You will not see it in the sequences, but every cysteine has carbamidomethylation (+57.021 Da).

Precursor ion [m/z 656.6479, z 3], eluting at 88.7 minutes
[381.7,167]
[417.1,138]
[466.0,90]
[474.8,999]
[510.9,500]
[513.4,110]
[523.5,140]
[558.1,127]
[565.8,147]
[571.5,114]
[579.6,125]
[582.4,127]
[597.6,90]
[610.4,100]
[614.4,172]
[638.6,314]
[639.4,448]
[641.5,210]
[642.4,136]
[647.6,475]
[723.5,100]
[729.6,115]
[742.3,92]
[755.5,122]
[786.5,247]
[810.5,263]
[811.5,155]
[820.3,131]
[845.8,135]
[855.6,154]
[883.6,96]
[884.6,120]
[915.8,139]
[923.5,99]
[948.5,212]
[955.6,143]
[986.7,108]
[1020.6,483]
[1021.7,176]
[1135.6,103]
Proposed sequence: HLEMHNADPISIDFYR[Label:13C(6)15N(4)]
Conf.: almost certain, 99%
Modifications: a heavy SILAC label on R16
Theoretical neutral mass: 1966.9235 Da
Precursor mass error: -0.8 ppm
Cleavages seen: 8 of 15
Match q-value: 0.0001
From protein: Haloacid dehalogenase-like hydrolase (NWMN_2221, A0A0H3KIF3)
Location: 27-42
Organism: Staphylococcus aureus
Observed mass: 1966.922 Da
Fragment assignments: 474.8 -> b8²⁺, 510.9 -> y8²⁺, 1020.6 -> y8, 810.5 -> y6, 948.5 -> b8, 1021.7 -> y8+i, 614.4 -> b11-H2O²⁺, 381.7 -> b6²⁺, 811.5 -> y6+i, 523.5 -> b9²⁺, 729.6 -> y12²⁺, 1135.6 -> y9, 723.5 -> y5, 610.4 -> y4, 923.5 -> y7, 883.6 -> b15-H2O²⁺, 466.0 -> b8-H2O²⁺

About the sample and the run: The origin of the sample is Staphylococcus aureus subsp. aureus str. Newman. Cleaved with trypsin. Fragmentation method: CID. MS2 resolution: low (0.5 m/z tolerance).